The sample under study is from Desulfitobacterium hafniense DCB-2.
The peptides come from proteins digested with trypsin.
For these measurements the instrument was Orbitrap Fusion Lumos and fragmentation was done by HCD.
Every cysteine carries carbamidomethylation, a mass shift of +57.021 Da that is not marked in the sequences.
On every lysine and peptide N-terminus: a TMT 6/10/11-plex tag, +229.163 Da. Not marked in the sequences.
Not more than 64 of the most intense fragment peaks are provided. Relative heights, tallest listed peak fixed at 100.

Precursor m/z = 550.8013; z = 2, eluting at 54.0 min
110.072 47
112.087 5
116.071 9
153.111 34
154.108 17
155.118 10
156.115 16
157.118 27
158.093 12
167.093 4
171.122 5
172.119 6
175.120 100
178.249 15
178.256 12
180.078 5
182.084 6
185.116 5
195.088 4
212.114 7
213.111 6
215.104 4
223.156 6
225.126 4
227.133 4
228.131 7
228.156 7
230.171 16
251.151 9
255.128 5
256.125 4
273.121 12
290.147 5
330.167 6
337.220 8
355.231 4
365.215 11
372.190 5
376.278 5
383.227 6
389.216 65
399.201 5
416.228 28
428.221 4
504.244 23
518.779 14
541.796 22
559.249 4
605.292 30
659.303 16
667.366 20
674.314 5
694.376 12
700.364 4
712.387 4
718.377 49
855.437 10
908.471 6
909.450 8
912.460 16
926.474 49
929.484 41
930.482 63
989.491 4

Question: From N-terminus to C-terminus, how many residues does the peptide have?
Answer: It contains 7 residues.

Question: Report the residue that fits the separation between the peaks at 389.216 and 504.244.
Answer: The two peaks differ by 115.028; this matches aspartate (D), residue mass 115.027.

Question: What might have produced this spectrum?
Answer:
1) H[Oxidation]LTDVDR 90%

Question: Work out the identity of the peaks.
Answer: 110.072 imm(H) | 112.087 imm(R-17) | 158.093 y1-17 | 175.120 y1 | 215.104 int DV | 230.171 cleaved tag | 273.121 y2-17 | 290.147 y2 | 330.167 int LTD | 355.231 a1 | 372.190 y3-17 | 383.227 b1 | 389.216 y3 | 504.244 y4 | 541.796 p-18^2 | 605.292 y5 | 694.376 b4-18 | 700.364 y6-18 | 712.387 b4 | 718.377 y6 | 908.471 b6-18

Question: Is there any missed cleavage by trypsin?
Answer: No, none.

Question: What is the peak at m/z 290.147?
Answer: What appears at m/z 290.147 is y2, namely the last 2 residues (DR), charge 1+.

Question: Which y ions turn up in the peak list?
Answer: y1, y2, y3, y4, y5 and y6.

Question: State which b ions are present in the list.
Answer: b1 and b4.